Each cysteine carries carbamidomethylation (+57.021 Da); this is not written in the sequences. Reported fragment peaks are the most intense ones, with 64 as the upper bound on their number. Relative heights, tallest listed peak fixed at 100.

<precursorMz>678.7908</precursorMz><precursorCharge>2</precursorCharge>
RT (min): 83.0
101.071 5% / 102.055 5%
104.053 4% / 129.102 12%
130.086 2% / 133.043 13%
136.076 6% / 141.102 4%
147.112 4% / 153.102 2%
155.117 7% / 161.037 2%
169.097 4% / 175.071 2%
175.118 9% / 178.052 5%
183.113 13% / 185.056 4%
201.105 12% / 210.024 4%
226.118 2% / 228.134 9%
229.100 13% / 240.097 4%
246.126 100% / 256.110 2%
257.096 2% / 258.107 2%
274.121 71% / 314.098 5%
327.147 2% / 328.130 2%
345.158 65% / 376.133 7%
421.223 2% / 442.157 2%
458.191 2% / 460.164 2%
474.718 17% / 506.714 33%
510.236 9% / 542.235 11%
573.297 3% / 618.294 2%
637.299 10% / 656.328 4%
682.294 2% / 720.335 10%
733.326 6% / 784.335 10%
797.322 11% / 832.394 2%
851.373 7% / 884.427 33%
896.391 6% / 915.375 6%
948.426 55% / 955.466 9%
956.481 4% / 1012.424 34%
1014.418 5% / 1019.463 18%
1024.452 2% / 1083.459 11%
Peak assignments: 175.118 -> y1 +R, 421.223 -> y3 +VM[Oxidation], 637.299 -> y5 +SE, 784.335 -> y6 +M[Oxidation], 915.375 -> y7 +M, 458.191 -> y7(2+), 1012.424 -> y8 +P, 506.714 -> y8(2+), 1083.459 -> y9 +A, 542.235 -> y9(2+), 274.121 -> b2 +CL, 345.158 -> b3 +A, 573.297 -> y5-CH4SO, 720.335 -> y6-CH4SO, 851.373 -> y7-CH4SO, 948.426 -> y8-CH4SO, 474.718 -> y8-CH4SO(2+), 1019.463 -> y9-CH4SO, 510.236 -> y9-CH4SO(2+), 256.110 -> b2-H2O, 327.147 -> b3-H2O, 133.043 -> a1, 246.126 -> a2, 141.102 -> AP-CO internal, 169.097 -> AP internal, 201.105 -> PM-CO internal, 229.100 -> PM internal, 376.133 -> PMM[Oxidation] internal, 102.055 -> imm(E), 104.053 -> imm(M)
Sequence: CLAPMM[Oxidation]SEVM[Oxidation]R, probability 95%
Modified residues: oxidation on M6 and oxidation on M10
Calculated mass: 1355.5706 Da
Matched intensity: 75%
Backbone bonds with an ion: 7 of 10
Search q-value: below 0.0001
Neutral mass: 1355.567 Da
Order taken from the database: C1-L2, S7-E8, V9-M10

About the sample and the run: The study covers Homo sapiens and Mus musculus. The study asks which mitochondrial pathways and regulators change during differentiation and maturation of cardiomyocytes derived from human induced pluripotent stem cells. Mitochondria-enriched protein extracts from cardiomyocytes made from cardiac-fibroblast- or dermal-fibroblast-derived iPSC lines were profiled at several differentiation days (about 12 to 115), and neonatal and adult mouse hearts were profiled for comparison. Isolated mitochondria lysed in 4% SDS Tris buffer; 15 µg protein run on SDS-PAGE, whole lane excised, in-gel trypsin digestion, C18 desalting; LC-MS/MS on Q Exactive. Sample details: material: heart; time: adult (90 days); extract: mitochondria-enriched protein extract. Digestion protease: trypsin. Data acquired on Q Exactive.